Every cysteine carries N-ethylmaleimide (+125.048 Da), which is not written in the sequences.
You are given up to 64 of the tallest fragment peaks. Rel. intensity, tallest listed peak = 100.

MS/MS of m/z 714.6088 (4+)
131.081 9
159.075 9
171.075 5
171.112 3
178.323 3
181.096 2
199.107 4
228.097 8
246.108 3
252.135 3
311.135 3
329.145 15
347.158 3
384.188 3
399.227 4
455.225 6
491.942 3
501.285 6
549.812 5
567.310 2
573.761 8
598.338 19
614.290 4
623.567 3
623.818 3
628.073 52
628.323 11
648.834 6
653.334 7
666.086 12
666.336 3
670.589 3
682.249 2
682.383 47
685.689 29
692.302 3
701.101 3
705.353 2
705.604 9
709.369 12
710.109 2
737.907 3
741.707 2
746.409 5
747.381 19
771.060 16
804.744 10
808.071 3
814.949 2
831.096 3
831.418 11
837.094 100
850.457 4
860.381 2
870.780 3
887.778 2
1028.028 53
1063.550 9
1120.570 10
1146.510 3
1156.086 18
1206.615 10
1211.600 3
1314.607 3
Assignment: SASTPTANAPEEAHQPAPPPPPAPPNRR
Confidence: 99%
PTMs: none; Elemental formula: C123H191N39O40; Theoretical neutral mass: 2854.4111 Da; Error: -1.7 ppm; Bond coverage: 16 of 27; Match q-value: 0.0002; Protein: BY PROTMAP: gi|472588648|gb|EMS26120.1| DUF1752 family protein [Rhodosporidium toruloides NP11] gi|647396437|emb|CDR38637.1| RHTO0S03e11628g1_1 [Rhodosporidium toruloides] (FGENESH: predicted gene_17.64, A0A0K3CS61); Position in protein: 273-300; Species: Rhodotorula toruloides; Observed mass: 2854.406 Da; Residues the ladder does not order: S1-A2, P16-A17, P20-R28
Explained peaks:
* 131.081 = a2
* 159.075 = b2
* 171.112 = internal-TP-CO
* 181.096 = internal-TP-H2O
* 199.107 = internal-TP
* 228.097 = b3-H2O
* 246.108 = b3
* 329.145 = b4-H2O
* 347.158 = b4
* 384.188 = internal-PTAN
* 399.227 = y11^3
* 455.225 = internal-PTANA
* 501.285 = y9^2
* 549.812 = y10^2
* 567.310 = y16^3
* 598.338 = y11^2
* 653.334 = y18^3
* 682.383 = y13^2
* 685.689 = y19^3
* 692.302 = internal-PEEAHQ
* 709.369 = y20^3
* 710.109 = prec-H2O^4
* 737.907 = y14-NH3^2
* 746.409 = y14^2
* 747.381 = y21^3
* 771.060 = y22^3
* 804.744 = y23^3
* 814.949 = y15^2
* 837.094 = y24^3
* 850.457 = y16^2
* 870.780 = y25^3
* 1028.028 = y19^2
* 1063.550 = y20^2
* 1120.570 = y21^2
* 1156.086 = y22^2
* 1206.615 = y23^2

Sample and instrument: Organisms in this study: Yarrowia lipolytica and Rhodotorula toruloides. Recorded for this sample: strain: IFO0880; material: cells; method: label-free data-dependent acquisition, Orbitrap Fusion Lumos. The proteins underwent trypsin digestion. These are HCD spectra.